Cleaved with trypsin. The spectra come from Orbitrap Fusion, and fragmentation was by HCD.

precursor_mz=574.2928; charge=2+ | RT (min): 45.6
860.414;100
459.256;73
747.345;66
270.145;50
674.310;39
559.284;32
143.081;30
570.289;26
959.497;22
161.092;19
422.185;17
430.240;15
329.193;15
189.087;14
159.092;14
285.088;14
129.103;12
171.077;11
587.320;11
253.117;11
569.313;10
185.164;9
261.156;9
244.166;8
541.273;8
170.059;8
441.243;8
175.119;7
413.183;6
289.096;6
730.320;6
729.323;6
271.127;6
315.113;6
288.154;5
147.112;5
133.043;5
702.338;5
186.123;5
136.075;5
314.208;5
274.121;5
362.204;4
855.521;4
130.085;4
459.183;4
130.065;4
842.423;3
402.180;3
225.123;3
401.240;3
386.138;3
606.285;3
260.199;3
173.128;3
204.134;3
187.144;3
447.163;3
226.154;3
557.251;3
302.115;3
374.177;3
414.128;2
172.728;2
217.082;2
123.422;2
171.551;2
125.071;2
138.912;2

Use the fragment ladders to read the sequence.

Precursor (2+) at m/z 574.2928: neutral mass 1146.571 Da.

y series, read from the C-terminus, starting from water plus a proton (19.018):
y1 147.112: +128.094 = K
y2 204.134: +57.022 = G
y3 261.156: +57.022 = G
y4 362.204: +101.048 = T
y5 459.256: +97.052 = P
y6 587.320: +128.064 = Q
y7 747.345: +160.025 = C(+57.02)
y9 959.497: +212.152 = possibly L/I + V (order not shown)
Delta mass, final y ion to intact peptide (MH+): 188.08 = possibly G + M, or S + T (order not shown)

b series, read from the N-terminus, starting from a proton (1.007):
b2 189.087: +188.080 = possibly G + M, or S + T (order not shown)
b3 288.154: +99.067 = V
b4 401.240: +113.086 = L/I

Combined: <188.080>VLC(cam)QPTGGK. These steps give only the mass of each gap. Mass does not tell L from I, so L stands for either.

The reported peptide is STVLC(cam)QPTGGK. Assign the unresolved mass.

188.080 Da is ST, whose residues add up to 188.080.
The peptide's calculated mass is 1146.570 Da.

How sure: 99%
Marked peaks: 129.103 = y1-H2O; 130.085 = y1-NH3; 133.043 = Imm-C(cam); 147.112 = y1; 161.092 = a2; 171.077 = b2-H2O; 186.123 = y2-H2O; 189.087 = b2; 204.134 = y2; 261.156 = y3; 270.145 = b3-H2O; 274.121 = int LC(cam); 288.154 = b3; 289.096 = int C(cam)Q; 314.208 = int TVL; 362.204 = y4; 374.177 = y7(2+); 401.240 = b4; 402.180 = int LC(cam)Q; 441.243 = y5-H2O; 459.256 = y5; 570.289 = y6-NH3; 587.320 = y6; 730.320 = y7-NH3; 747.345 = y7; 842.423 = y8-H2O; 959.497 = y9